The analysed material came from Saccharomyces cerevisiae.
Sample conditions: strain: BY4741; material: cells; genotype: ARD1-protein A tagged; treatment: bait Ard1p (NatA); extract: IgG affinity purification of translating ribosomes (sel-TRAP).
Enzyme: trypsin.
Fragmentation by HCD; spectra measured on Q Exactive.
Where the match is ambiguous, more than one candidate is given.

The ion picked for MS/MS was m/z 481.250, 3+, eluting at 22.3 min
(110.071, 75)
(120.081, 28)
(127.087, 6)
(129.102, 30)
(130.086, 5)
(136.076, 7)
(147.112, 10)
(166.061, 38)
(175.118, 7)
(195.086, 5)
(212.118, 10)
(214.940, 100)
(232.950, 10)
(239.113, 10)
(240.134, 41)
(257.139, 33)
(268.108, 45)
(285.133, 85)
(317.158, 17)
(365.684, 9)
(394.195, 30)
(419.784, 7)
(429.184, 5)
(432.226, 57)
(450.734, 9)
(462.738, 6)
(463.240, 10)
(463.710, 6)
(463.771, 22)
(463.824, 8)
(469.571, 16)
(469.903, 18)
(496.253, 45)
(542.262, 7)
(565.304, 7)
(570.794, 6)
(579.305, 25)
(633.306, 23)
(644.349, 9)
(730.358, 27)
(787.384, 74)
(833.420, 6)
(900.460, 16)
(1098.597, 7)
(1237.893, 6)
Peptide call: FHGSLIGPHGTYR (prob. 99%)
Modified residues: none; Monoisotopic mass: 1440.7262 Da; Matched intensity: 58%; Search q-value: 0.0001; From protein: Protein SCP160 (SCP160, P06105); Observed mass: 1440.728 Da
Annotated peaks:
- y1, 175.12
- y4, 496.25
- y5, 633.31
- y5^2, 317.16
- y6, 730.36
- y6^2, 365.68
- y7, 787.38
- y7^2, 394.20
- y8, 900.46
- y8^2, 450.73
- y11^2, 579.31
- y12^3, 432.23
- b2, 285.13
- b4, 429.18
- b5, 542.26
- y11-NH3^2, 570.79
- a2, 257.14
- internal HG, 195.09
- immonium H, 110.07
- immonium F, 120.08
- immonium Y, 136.08